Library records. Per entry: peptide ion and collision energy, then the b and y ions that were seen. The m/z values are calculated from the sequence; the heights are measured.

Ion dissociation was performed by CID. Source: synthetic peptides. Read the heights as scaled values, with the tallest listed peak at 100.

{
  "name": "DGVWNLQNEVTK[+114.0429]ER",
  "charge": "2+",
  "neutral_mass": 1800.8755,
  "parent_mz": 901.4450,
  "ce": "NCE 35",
  "peaks": [[272.1241,4,"b(3)"],[304.1616,21,"y(2)"],[458.2034,13,"b(4)"],[495.2542,3,"y(7)++"],[546.2994,39,"y(3)"],[572.2463,11,"b(5)"],[615.8255,3,"y(9)++"],[647.3471,100,"y(4)"],[672.8469,24,"y(10)++"],[685.3304,34,"b(6)"],[746.4155,43,"y(5)"],[749.8679,2,"b(12)++"],[765.8866,83,"y(11)++"],[813.3890,11,"b(7)"],[814.3892,6,"b(13)++"],[815.4208,12,"y(12)++"],[843.9315,25,"y(13)++"],[875.4581,37,"y(6)"],[927.4319,5,"b(8)"],[989.5010,83,"y(7)"],[1056.4745,13,"b(9)"],[1117.5596,93,"y(8)"],[1155.5430,16,"b(10)"],[1230.6437,50,"y(9)"],[1256.5906,8,"b(11)"],[1344.6866,41,"y(10)"],[1498.7285,11,"b(12)"],[1530.7659,5,"y(11)"],[1627.7711,9,"b(13)"],[1629.8344,3,"y(12)"]]
}

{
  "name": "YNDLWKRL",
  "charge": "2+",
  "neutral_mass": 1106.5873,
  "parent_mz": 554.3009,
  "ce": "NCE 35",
  "peaks": [[278.1135,25,"b(2)"],[288.2030,32,"y(2)"],[301.6923,2,"y(4)++"],[358.2343,8,"y(5)++"],[393.1405,60,"b(3)"],[410.7030,2,"b(6)++"],[415.7478,28,"y(6)++"],[416.2980,52,"y(3)"],[472.7693,60,"y(7)++"],[488.7536,100,"b(7)++"],[506.2245,17,"b(4)"],[602.3773,77,"y(4)"],[692.3038,10,"b(5)"],[715.4614,57,"y(5)"],[820.3988,3,"b(6)"],[830.4883,64,"y(6)"],[944.5312,6,"y(7)"],[976.4999,5,"b(7)"]]
}

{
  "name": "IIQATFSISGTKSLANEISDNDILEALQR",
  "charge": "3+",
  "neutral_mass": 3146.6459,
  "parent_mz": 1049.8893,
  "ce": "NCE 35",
  "peaks": [[303.1775,4,"y(2)"],[355.2340,2,"b(3)"],[365.2163,2,"y(6)++"],[416.2616,11,"y(3)"],[426.2711,2,"b(4)"],[479.2718,1,"y(8)++"],[487.2987,34,"y(4)"],[527.3188,7,"b(5)"],[593.8068,2,"y(10)++"],[616.3413,36,"y(5)"],[624.3533,1,"b(12)++"],[674.3872,9,"b(6)"],[693.8648,4,"y(12)++"],[724.4114,2,"b(14)++"],[729.4254,65,"y(6)"],[758.3861,4,"y(13)++"],[759.9299,9,"b(15)++"],[761.4192,10,"b(7)"],[815.4076,7,"y(14)++"],[816.9514,9,"b(16)++"],[842.5094,16,"y(7)"],[850.9261,3,"y(15)++"],[874.5033,17,"b(8)"],[881.4727,62,"b(17)++"],[907.4681,5,"y(16)++"],[938.0148,41,"b(18)++"],[950.9842,7,"y(17)++"],[957.5364,23,"y(8)"],[961.5353,11,"b(9)"],[981.5308,9,"b(19)++"],[1015.0317,11,"y(18)++"],[1018.5568,16,"b(10)"],[1039.0442,9,"b(20)++"],[1065.5555,3,"y(19)++"],[1071.5793,19,"y(9)"],[1094.0662,36,"y(20)++"],[1096.0657,4,"b(21)++"],[1119.6045,8,"b(11)"],[1137.5823,55,"y(21)++"],[1153.5791,22,"b(22)++"],[1186.6062,31,"y(10)"],[1194.1243,29,"y(22)++"],[1210.1212,44,"b(23)++"],[1237.6403,39,"y(23)++"],[1247.6995,5,"b(12)"],[1266.6632,34,"b(24)++"],[1273.6383,100,"y(11)"],[1311.1744,29,"y(24)++"],[1331.1846,20,"b(25)++"],[1334.7314,6,"b(13)"],[1361.6984,17,"y(25)++"],[1366.7031,28,"b(26)++"],[1386.7223,17,"y(12)"],[1397.2169,17,"y(26)++"],[1423.2451,23,"b(27)++"],[1447.8156,10,"b(14)"],[1461.2462,5,"y(27)++"],[1487.2744,16,"b(28)++"],[1515.7649,6,"y(13)"],[1517.7882,1,"y(28)++"],[1518.8527,8,"b(15)"],[1629.8079,3,"y(14)"],[1632.8955,5,"b(16)"],[1700.8450,2,"y(15)"],[1761.9381,6,"b(17)"],[1875.0222,6,"b(18)"]]
}

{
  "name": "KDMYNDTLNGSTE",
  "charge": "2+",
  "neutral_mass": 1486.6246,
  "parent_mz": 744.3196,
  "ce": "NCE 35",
  "peaks": [[244.1292,4,"b(2)"],[249.1081,18,"y(2)"],[336.1401,4,"y(3)"],[375.1697,13,"b(3)"],[393.1616,9,"y(4)"],[507.2045,33,"y(5)"],[538.2330,15,"b(4)"],[576.7531,5,"b(10)++"],[620.2886,24,"y(6)"],[652.2759,35,"b(5)"],[670.7930,100,"b(12)++"],[721.3363,29,"y(7)"],[767.3029,27,"b(6)"],[836.3632,13,"y(8)"],[868.3505,22,"b(7)"],[950.4061,18,"y(9)"],[981.4346,75,"b(8)"],[1095.4775,45,"b(9)"],[1113.4695,13,"y(10)"],[1152.4990,16,"b(10)"],[1239.5310,51,"b(11)"],[1244.5100,5,"y(11)"],[1340.5787,7,"b(12)"]]
}